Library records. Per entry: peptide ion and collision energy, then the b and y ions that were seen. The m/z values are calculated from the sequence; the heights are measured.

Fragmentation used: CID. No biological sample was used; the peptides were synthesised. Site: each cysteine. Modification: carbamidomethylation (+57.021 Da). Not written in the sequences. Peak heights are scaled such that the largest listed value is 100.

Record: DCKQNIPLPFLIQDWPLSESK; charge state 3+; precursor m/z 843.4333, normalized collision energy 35
330.6818,3.4 y6++
363.1874,5.2 y3
380.1763,3.4 b6++
423.7214,3.4 y7++
450.2195,12.1 y4
485.2448,6.9 b8++
532.2184,3.4 b4
533.7711,3.4 b9++
545.2642,8.6 y9++
563.3035,8.6 y5
601.8062,12.1 y10++
607.3054,8.6 b10++
646.2614,10.3 b5
658.3483,13.8 y11++
660.3563,55.2 y6
663.8474,29.3 b11++
720.3894,27.6 b12++
731.8824,10.3 y12++
759.3454,75.9 b6
780.4089,82.8 y13++
784.4187,36.2 b13++
836.9509,6.9 y14++
856.3982,12.1 b7
885.4772,100.0 y15++
934.9718,63.8 b15++
942.0193,10.3 y16++
961.4625,41.4 y8
969.4822,43.1 b8
983.4982,8.6 b16++
999.0408,15.5 y17++
1040.0403,25.9 b17++
1063.0701,10.3 y18++
1066.5350,3.4 b9
1083.5563,31.0 b18++
1089.5211,48.3 y9
1148.0775,22.4 b19++
1191.5935,19.0 b20++
1202.6052,22.4 y10
1207.1328,6.9 y20++
1213.6034,5.2 b10
1315.6892,5.2 y11
1326.6875,8.6 b11
1439.7715,6.9 b12
1462.7577,3.4 y12
1559.8104,5.2 y13

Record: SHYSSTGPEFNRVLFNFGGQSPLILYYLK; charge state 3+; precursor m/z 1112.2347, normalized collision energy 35
388.1616,11.0 b3
409.1774,1.0 b8++
423.2602,6.0 y3
473.6987,2.0 b9++
475.1936,3.0 b4
511.8179,1.0 y8++
555.3339,2.0 y9++
562.2256,5.0 b5
586.3235,7.0 y4
604.2543,4.0 b11++
647.8739,2.0 y11++
663.2733,10.0 b6
676.3846,3.0 y12++
682.3049,5.0 b12++
699.4076,9.0 y5
720.2947,7.0 b7
731.8391,10.0 b13++
749.9188,2.0 y13++
788.3812,18.0 b14++
812.4916,11.0 y6
817.3475,2.0 b8
861.9153,28.0 b15++
880.4745,5.0 y15++
918.9368,24.0 b16++
925.5757,6.0 y7
937.0165,7.0 y16++
946.3901,12.0 b9
986.5508,5.0 y17++
992.4710,57.0 b17++
1020.9818,13.0 b18++
1022.6285,44.0 y8
1049.4926,20.0 b19++
1064.6013,20.0 y18++
1093.4585,29.0 b10
1157.0378,8.0 b21++
1195.1570,20.0 y20++
1207.5015,7.0 b11
1237.7191,12.0 y10
1259.6783,6.0 y21++
1262.1062,17.0 b23++
1294.7406,14.0 y11
1308.2047,25.0 y22++
1318.6482,29.0 b24++
1336.7155,63.0 y23++
1351.7620,40.0 y12
1363.6025,2.0 b12
1375.1903,17.0 b25++
1387.2393,33.0 y24++
1430.7552,39.0 y25++
1456.7219,21.0 b26++
1462.6710,7.0 b13
1474.2712,83.0 y26++
1498.8304,15.0 y13
1538.2537,28.0 b27++
1555.8030,100.0 y27++
1575.7550,5.0 b14
1594.7957,13.0 b28++
1612.8734,15.0 y14
1624.3324,4.0 y28++
1722.8235,4.0 b15
1759.9418,13.0 y15
1873.0259,2.0 y16

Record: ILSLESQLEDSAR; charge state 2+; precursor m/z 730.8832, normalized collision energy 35
227.1754,7.0 b2
246.1561,3.0 y2
314.2074,9.0 b3
333.1881,18.0 y3
409.7038,10.0 y7++
427.2915,3.0 b4
448.2150,37.0 y4
517.7411,3.0 y9++
556.3341,21.0 b5
574.2831,4.0 y10++
577.2576,52.0 y5
617.7991,22.0 y11++
643.3661,4.0 b6
674.3412,12.0 y12++
690.3417,44.0 y6
771.4247,15.0 b7
818.4003,22.0 y7
884.5088,18.0 b8
905.4323,100.0 y8
1013.5513,13.0 b9
1034.4749,55.0 y9
1128.5782,12.0 b10
1147.5590,15.0 y10
1215.6104,3.0 b11
1234.5909,60.0 y11
1286.6475,4.0 b12
1347.6750,1.0 y12

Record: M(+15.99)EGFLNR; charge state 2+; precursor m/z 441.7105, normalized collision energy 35
175.1190,5.0 y1
277.0853,27.0 b2
289.1619,37.0 y2
334.1067,13.0 b3
368.1928,3.0 y6++
402.2459,44.0 y3
481.1751,12.0 b4
549.3143,21.0 y4
594.2592,5.0 b5
606.3358,100.0 y5
708.3021,2.0 b6
735.3784,8.0 y6

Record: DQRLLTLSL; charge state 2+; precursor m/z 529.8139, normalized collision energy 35
219.1339,44.0 y2
244.0928,2.0 b2
332.2180,13.0 y3
400.1939,6.0 b3
408.2711,4.0 y7++
420.7505,9.0 b7++
433.2657,43.0 y4
464.2665,72.0 b8++
472.3004,2.0 y8++
513.2780,8.0 b4
546.3497,5.0 y5
626.3621,67.0 b5
659.4338,5.0 y6
727.4097,29.0 b6
815.5349,7.0 y7
840.4938,100.0 b7
927.5258,15.0 b8

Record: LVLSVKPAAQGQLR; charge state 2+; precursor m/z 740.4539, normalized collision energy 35
213.1598,1.0 b2
326.2438,1.0 b3
413.2758,4.0 b4
420.7379,1.0 y8++
473.2831,2.0 y4
484.7854,6.0 y9++
512.3442,4.0 b5
577.8356,7.0 y11++
601.3416,3.0 y5
634.3777,18.0 y12++
640.4392,2.0 b6
672.3787,3.0 y6
683.9119,2.0 y13++
840.4686,100.0 y8
968.5636,29.0 y9
1067.6320,6.0 y10
1154.6641,5.0 y11
1267.7480,2.0 y12
1305.7889,2.0 b13

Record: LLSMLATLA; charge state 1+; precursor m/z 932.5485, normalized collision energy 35
558.3320,3.9 b5
629.3691,5.9 b6
730.4167,29.4 b7
843.5009,100.0 b8

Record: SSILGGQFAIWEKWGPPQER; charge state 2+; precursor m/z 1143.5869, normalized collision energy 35
401.2395,2.0 b4
432.2201,1.0 y3
458.2609,2.0 b5
529.2729,7.0 y4
626.3256,49.0 y5
643.3409,6.0 b7
683.3471,81.0 y6
713.3673,3.0 y11++
748.8859,1.0 y12++
790.4094,3.0 b8
822.4201,4.0 y13++
861.4465,7.0 b9
869.4265,82.0 y7
879.4541,2.0 b16++
886.4493,5.0 y14++
914.9601,11.0 y15++
943.4708,26.0 y16++
974.5306,12.0 b10
992.0098,3.0 b18++
997.5214,58.0 y8
1000.0129,16.0 y17++
1056.5311,10.0 b19++
1100.0709,2.0 y19++
1126.5640,40.0 y9
1160.6099,5.0 b11
1289.6525,11.0 b12
1312.6433,100.0 y10
1417.7474,6.0 b13
1425.7274,35.0 y11
1496.7645,32.0 y12
1603.8268,31.0 b14
1643.8329,20.0 y13
1660.8481,22.0 b15
1771.8915,1.0 y14
1828.9130,4.0 y15
1885.9344,11.0 y16